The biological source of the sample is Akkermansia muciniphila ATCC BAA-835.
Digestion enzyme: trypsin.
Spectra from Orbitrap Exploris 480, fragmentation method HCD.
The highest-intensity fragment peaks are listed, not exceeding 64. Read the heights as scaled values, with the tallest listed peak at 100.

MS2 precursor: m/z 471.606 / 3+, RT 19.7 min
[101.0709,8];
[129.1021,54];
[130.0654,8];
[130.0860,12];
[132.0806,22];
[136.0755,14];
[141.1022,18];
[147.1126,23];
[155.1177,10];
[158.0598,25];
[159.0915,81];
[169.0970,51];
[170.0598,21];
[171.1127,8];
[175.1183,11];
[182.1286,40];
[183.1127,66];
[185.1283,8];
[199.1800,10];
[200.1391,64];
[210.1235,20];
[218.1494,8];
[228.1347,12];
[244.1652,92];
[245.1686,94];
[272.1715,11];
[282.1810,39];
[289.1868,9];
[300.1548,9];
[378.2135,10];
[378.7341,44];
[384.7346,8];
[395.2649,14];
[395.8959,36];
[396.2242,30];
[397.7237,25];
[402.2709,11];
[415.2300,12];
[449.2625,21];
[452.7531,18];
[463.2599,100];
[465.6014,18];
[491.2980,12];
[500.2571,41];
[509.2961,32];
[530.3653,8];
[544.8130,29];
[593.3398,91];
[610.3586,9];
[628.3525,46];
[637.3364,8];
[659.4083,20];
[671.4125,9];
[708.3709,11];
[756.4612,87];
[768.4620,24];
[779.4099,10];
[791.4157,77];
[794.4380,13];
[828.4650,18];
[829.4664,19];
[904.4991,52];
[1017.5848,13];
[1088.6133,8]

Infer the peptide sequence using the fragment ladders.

The uncharged mass of the precursor at m/z 471.606 (3+) is 1411.796 Da.

y series from the C-terminal end, starting value H2O + H+ (19.018):
y1 175.1183: +156.1005 = R
y2 272.1715: +97.0532 = P
y4 500.2571: +228.0856 = a gap consistent with M + P, or N + N
y5 628.3525: +128.0954 = K
y6 791.4157: +163.0632 = Y
y7 904.4991: +113.0834 = L/I
y8 1017.5848: +113.0857 = L/I
y9 1088.6133: +71.0285 = A
The last y ion falls 324.19 short of MH+, which corresponds to a gap, not read here

Starting from a proton (1.007), the b series reads from the N-terminus:
b2 228.1347: +227.1274 = a gap consistent with A + R, or L/I + N, or Q + V
b4 396.2242: +168.0895 = a gap consistent with A + P

The complement of y 1088.6133 lies 97.06 from b 228.1347: P

The steps fix <gap 227.1274>PALLYK<gap 228.0856>PR, where a mass stands for residues that they leave open. I and L are not distinguished.

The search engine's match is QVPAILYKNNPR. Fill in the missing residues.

QV accounts for the 227.1274 gap (calc. 227.127).
NN accounts for the 228.0856 gap (calc. 228.086).
The peptide's calculated mass is 1411.794 Da.

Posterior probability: 99%
Ions assigned:
175.1183: y1
272.1715: y2
500.2571: y4
628.3525: y5
791.4157: y6
904.4991: y7
452.7531: y7²⁺
1017.5848: y8
509.2961: y8²⁺
1088.6133: y9
544.8130: y9²⁺
593.3398: y10²⁺
395.8959: y10³⁺
228.1347: b2
396.2242: b4
210.1235: b2-H2O
378.2135: b4-H2O
491.2980: b5-H2O
101.0709: a1
200.1391: a2
465.6014: prec-H2O³⁺
282.1810: int(PAI)
395.2649: int(PAIL)
136.0755: imm. Y